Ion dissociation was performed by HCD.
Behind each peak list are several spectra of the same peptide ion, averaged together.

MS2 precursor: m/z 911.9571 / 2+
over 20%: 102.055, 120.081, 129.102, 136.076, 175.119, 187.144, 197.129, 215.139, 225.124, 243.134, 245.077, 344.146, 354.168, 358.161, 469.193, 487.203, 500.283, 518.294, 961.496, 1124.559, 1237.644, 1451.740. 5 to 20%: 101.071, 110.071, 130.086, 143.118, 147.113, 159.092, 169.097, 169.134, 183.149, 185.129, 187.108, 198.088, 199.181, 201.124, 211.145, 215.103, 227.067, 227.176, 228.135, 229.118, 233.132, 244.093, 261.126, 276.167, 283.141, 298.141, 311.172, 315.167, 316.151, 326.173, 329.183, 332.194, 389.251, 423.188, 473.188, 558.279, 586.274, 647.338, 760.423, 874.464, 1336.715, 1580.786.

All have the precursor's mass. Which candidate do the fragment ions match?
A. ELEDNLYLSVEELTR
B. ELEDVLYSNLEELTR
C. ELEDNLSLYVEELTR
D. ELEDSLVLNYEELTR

Candidate B, ELEDVLYSNLEELTR. A count of matched b and y ions gives 10 for A, 16 for B, 10 for C and 10 for D.

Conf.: 0.99
Peak labels:
- a1+, 102.055
- immonium Y, 136.076
- y1+, 175.119
- internal DV-CO, 187.108
- internal DV, 215.103
- a2+, 215.139
- b2-H2O+, 225.124
- internal ED-H2O, 227.067
- internal NL, 228.135
- b2+, 243.134
- internal ED, 245.077
- y2+, 276.167
- internal SNL, 315.167
- internal EDV, 344.146
- b3-H2O+, 354.168
- internal LED, 358.161
- y3+, 389.251
- b4-H2O+, 469.193
- b4+, 487.203
- y4-H2O+, 500.283
- y4+, 518.294
- a5+, 558.279
- b5+, 586.274
- y5+, 647.338
- y6+, 760.423
- y7+, 874.464
- y8+, 961.496
- y9+, 1124.559
- y10+, 1237.644
- y11+, 1336.715
- y12+, 1451.740
- y13+, 1580.786